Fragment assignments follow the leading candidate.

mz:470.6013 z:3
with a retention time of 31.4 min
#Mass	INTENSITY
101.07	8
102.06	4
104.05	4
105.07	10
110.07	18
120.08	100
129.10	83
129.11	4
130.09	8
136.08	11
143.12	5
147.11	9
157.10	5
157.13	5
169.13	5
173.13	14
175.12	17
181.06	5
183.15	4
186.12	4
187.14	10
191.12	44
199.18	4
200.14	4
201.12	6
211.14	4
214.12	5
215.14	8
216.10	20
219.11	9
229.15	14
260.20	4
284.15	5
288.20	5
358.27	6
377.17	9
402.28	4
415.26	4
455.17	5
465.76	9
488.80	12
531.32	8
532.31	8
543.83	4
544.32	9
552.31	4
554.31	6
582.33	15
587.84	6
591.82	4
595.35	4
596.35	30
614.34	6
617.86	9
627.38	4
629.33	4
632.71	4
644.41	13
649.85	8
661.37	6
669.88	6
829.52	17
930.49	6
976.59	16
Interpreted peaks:
| m/z | ion |
|---|---|
| 101.07 | immonium Q |
| 102.06 | immonium E |
| 120.08 | immonium F |
| 129.10 | y1-H2O |
| 129.11 | immonium R |
| 130.09 | y1-NH3 |
| 147.11 | y1 |
| 186.12 | int(GK) |
| 191.12 | a2 |
| 216.10 | int(SQ) |
| 219.11 | b2 |
| 229.15 | y2-NH3 |
| 402.28 | y3 |
| 415.26 | y7²⁺ |
| 488.80 | y8²⁺ |
| 531.32 | y4 |
| 543.83 | y9-H2O²⁺ |
| 587.84 | y10-NH3²⁺ |
| 596.35 | y10²⁺ |
| 627.38 | y5-NH3 |
| 644.41 | y5 |
| 669.88 | y11²⁺ |
| 829.52 | y7 |
| 976.59 | y8 |
What it could be:
#1 AFSQFGKLERVK	0.99
Modifications: none
Elemental formula: C65H104N18O17
Calculated mass: 1408.7827 Da
Share of listed intensity explained: 60%
From protein: Heterogeneous nuclear ribonucleoprotein Q (SYNCRIP, O60506)
Location: 357-368
Species: Homo sapiens
Stretches of unproven order: S3-Q4, G6-K7, R10-V11

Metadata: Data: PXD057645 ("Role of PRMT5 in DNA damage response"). Sample from Homo sapiens. Proteins were cut into peptides with trypsin. Acquired on Orbitrap Exploris 240 with HCD.